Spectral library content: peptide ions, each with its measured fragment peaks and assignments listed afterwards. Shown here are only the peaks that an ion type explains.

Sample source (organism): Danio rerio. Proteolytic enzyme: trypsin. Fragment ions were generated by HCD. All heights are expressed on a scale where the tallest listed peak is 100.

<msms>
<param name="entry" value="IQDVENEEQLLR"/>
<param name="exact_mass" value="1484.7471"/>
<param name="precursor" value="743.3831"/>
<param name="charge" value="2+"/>
<peak_list>
  <pt MZ="175.119" relInt="16" annotation="y1"/>
  <pt MZ="187.108" relInt="3" annotation="internal DV-CO"/>
  <pt MZ="214.156" relInt="3" annotation="a2"/>
  <pt MZ="215.103" relInt="2" annotation="internal DV"/>
  <pt MZ="216.098" relInt="2" annotation="internal QD-CO"/>
  <pt MZ="225.124" relInt="13" annotation="b2-NH3"/>
  <pt MZ="229.119" relInt="2" annotation="internal VE"/>
  <pt MZ="242.151" relInt="26" annotation="b2"/>
  <pt MZ="244.093" relInt="18" annotation="internal QD"/>
  <pt MZ="288.204" relInt="7" annotation="y2"/>
  <pt MZ="326.135" relInt="3" annotation="internal DVE-H2O"/>
  <pt MZ="340.151" relInt="3" annotation="b3-NH3"/>
  <pt MZ="343.162" relInt="4" annotation="internal QDV"/>
  <pt MZ="344.145" relInt="2" annotation="internal DVE"/>
  <pt MZ="357.178" relInt="31" annotation="b3"/>
  <pt MZ="401.288" relInt="5" annotation="y3"/>
  <pt MZ="428.251" relInt="4" annotation="a4"/>
  <pt MZ="456.247" relInt="2" annotation="b4"/>
  <pt MZ="472.205" relInt="2" annotation="internal QDVE"/>
  <pt MZ="529.347" relInt="9" annotation="y4"/>
  <pt MZ="658.390" relInt="14" annotation="y5"/>
  <pt MZ="677.835" relInt="13" annotation="y11-H2O 2+"/>
  <pt MZ="769.423" relInt="2" annotation="y6-H2O"/>
  <pt MZ="787.433" relInt="12" annotation="y6"/>
  <pt MZ="884.445" relInt="4" annotation="y7-NH3"/>
  <pt MZ="901.476" relInt="34" annotation="y7"/>
  <pt MZ="1012.508" relInt="6" annotation="y8-H2O"/>
  <pt MZ="1013.498" relInt="5" annotation="y8-NH3"/>
  <pt MZ="1030.519" relInt="52" annotation="y8"/>
  <pt MZ="1129.588" relInt="28" annotation="y9"/>
  <pt MZ="1226.602" relInt="3" annotation="y10-H2O"/>
  <pt MZ="1227.592" relInt="7" annotation="y10-NH3"/>
  <pt MZ="1244.615" relInt="100" annotation="y10"/>
  <pt MZ="1355.647" relInt="13" annotation="y11-NH3"/>
  <pt MZ="1372.674" relInt="5" annotation="y11"/>
</peak_list>
</msms>
Confidence: firm, 99%

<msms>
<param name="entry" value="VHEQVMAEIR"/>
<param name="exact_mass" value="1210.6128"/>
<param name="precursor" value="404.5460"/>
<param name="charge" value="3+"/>
<peak_list>
  <pt MZ="158.093" relInt="8" annotation="y1-NH3"/>
  <pt MZ="173.093" relInt="6" annotation="internal AE-CO"/>
  <pt MZ="175.091" relInt="4" annotation="internal MA-CO"/>
  <pt MZ="175.119" relInt="33" annotation="y1"/>
  <pt MZ="201.087" relInt="9" annotation="internal AE"/>
  <pt MZ="203.085" relInt="4" annotation="internal MA"/>
  <pt MZ="237.135" relInt="41" annotation="b2"/>
  <pt MZ="267.109" relInt="5" annotation="internal HE"/>
  <pt MZ="271.177" relInt="14" annotation="y2-NH3"/>
  <pt MZ="288.204" relInt="61" annotation="y2"/>
  <pt MZ="332.127" relInt="4" annotation="internal MAE"/>
  <pt MZ="366.178" relInt="29" annotation="b3"/>
  <pt MZ="377.158" relInt="4" annotation="internal HEQ-H2O"/>
  <pt MZ="395.169" relInt="11" annotation="internal HEQ"/>
  <pt MZ="417.247" relInt="24" annotation="y3"/>
  <pt MZ="466.242" relInt="14" annotation="a4"/>
  <pt MZ="488.284" relInt="100" annotation="y4"/>
  <pt MZ="494.237" relInt="58" annotation="b4"/>
  <pt MZ="565.311" relInt="10" annotation="a5"/>
  <pt MZ="576.279" relInt="6" annotation="b5-NH3"/>
  <pt MZ="593.305" relInt="37" annotation="b5"/>
  <pt MZ="619.324" relInt="45" annotation="y5"/>
</peak_list>
</msms>
Confidence: firm, 99%

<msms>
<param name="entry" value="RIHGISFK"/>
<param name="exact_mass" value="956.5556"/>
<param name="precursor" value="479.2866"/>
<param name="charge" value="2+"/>
<peak_list>
  <pt MZ="110.072" relInt="14" annotation="imm(H)"/>
  <pt MZ="120.081" relInt="80" annotation="imm(F)"/>
  <pt MZ="129.103" relInt="89" annotation="y1-H2O"/>
  <pt MZ="130.087" relInt="68" annotation="y1-NH3"/>
  <pt MZ="147.113" relInt="100" annotation="y1"/>
  <pt MZ="232.641" relInt="12" annotation="b4 2+"/>
  <pt MZ="258.145" relInt="21" annotation="internal GIS"/>
  <pt MZ="289.183" relInt="16" annotation="b5 2+"/>
  <pt MZ="294.182" relInt="31" annotation="y2"/>
  <pt MZ="323.694" relInt="51" annotation="b6-H2O 2+"/>
  <pt MZ="332.699" relInt="43" annotation="b6 2+"/>
  <pt MZ="381.214" relInt="26" annotation="y3"/>
  <pt MZ="407.252" relInt="15" annotation="b3"/>
  <pt MZ="421.257" relInt="15" annotation="internal IHGI"/>
  <pt MZ="464.275" relInt="30" annotation="b4"/>
  <pt MZ="470.776" relInt="11" annotation="precursor-NH3 2+"/>
  <pt MZ="549.363" relInt="41" annotation="a5"/>
  <pt MZ="551.320" relInt="10" annotation="y5"/>
  <pt MZ="577.358" relInt="32" annotation="b5"/>
  <pt MZ="646.380" relInt="37" annotation="b6-H2O"/>
  <pt MZ="664.391" relInt="54" annotation="b6"/>
  <pt MZ="783.464" relInt="73" annotation="a7"/>
  <pt MZ="811.463" relInt="33" annotation="b7"/>
</peak_list>
</msms>
Confidence: firm, 98%

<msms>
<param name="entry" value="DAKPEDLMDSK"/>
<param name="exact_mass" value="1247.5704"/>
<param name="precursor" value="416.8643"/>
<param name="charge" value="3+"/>
<peak_list>
  <pt MZ="130.087" relInt="18" annotation="y1-NH3"/>
  <pt MZ="147.113" relInt="31" annotation="y1"/>
  <pt MZ="159.077" relInt="33" annotation="a2"/>
  <pt MZ="187.072" relInt="10" annotation="b2"/>
  <pt MZ="199.108" relInt="9" annotation="internal PE-CO"/>
  <pt MZ="216.135" relInt="17" annotation="y2-H2O"/>
  <pt MZ="226.156" relInt="5" annotation="internal KP"/>
  <pt MZ="227.103" relInt="8" annotation="internal PE"/>
  <pt MZ="234.146" relInt="100" annotation="y2"/>
  <pt MZ="240.611" relInt="4" annotation="y4 2+"/>
  <pt MZ="247.075" relInt="7" annotation="internal MD"/>
  <pt MZ="297.156" relInt="9" annotation="y5 2+"/>
  <pt MZ="315.167" relInt="8" annotation="b3"/>
  <pt MZ="324.120" relInt="5" annotation="internal PED-H2O"/>
  <pt MZ="331.162" relInt="7" annotation="y3-H2O"/>
  <pt MZ="334.107" relInt="4" annotation="internal MDS"/>
  <pt MZ="342.130" relInt="38" annotation="internal PED"/>
  <pt MZ="349.173" relInt="48" annotation="y3"/>
  <pt MZ="455.215" relInt="8" annotation="internal PEDL"/>
  <pt MZ="458.710" relInt="3" annotation="y8-H2O 2+"/>
  <pt MZ="462.201" relInt="5" annotation="y4-H2O"/>
  <pt MZ="467.714" relInt="5" annotation="y8 2+"/>
  <pt MZ="470.225" relInt="12" annotation="internal KPED"/>
  <pt MZ="480.213" relInt="60" annotation="y4"/>
  <pt MZ="523.253" relInt="3" annotation="b5-H2O"/>
  <pt MZ="531.762" relInt="4" annotation="y9 2+"/>
  <pt MZ="541.263" relInt="11" annotation="b5"/>
  <pt MZ="593.298" relInt="11" annotation="y5"/>
  <pt MZ="638.282" relInt="5" annotation="b6-H2O"/>
  <pt MZ="656.290" relInt="39" annotation="b6"/>
  <pt MZ="701.285" relInt="4" annotation="internal PEDLMD"/>
  <pt MZ="708.322" relInt="9" annotation="y6"/>
  <pt MZ="751.363" relInt="3" annotation="b7-H2O"/>
  <pt MZ="769.374" relInt="7" annotation="b7"/>
  <pt MZ="819.359" relInt="3" annotation="y7-H2O"/>
  <pt MZ="837.369" relInt="3" annotation="y7"/>
  <pt MZ="934.423" relInt="13" annotation="y8"/>
</peak_list>
</msms>
Confidence: firm, 99%

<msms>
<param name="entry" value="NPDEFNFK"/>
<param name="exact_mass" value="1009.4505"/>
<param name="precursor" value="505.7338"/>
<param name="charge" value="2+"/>
<peak_list>
  <pt MZ="120.081" relInt="52" annotation="imm(F)"/>
  <pt MZ="129.103" relInt="100" annotation="y1-H2O"/>
  <pt MZ="130.087" relInt="33" annotation="y1-NH3"/>
  <pt MZ="147.113" relInt="54" annotation="y1"/>
  <pt MZ="184.109" relInt="7" annotation="a2"/>
  <pt MZ="195.077" relInt="17" annotation="b2-NH3"/>
  <pt MZ="212.104" relInt="10" annotation="b2"/>
  <pt MZ="294.182" relInt="24" annotation="y2"/>
  <pt MZ="391.198" relInt="10" annotation="y3-NH3"/>
  <pt MZ="408.225" relInt="25" annotation="y3"/>
  <pt MZ="448.712" relInt="30" annotation="y7 2+"/>
  <pt MZ="555.294" relInt="14" annotation="y4"/>
  <pt MZ="666.325" relInt="20" annotation="y5-H2O"/>
  <pt MZ="684.336" relInt="20" annotation="y5"/>
  <pt MZ="799.364" relInt="40" annotation="y6"/>
</peak_list>
</msms>
Confidence: firm, 99%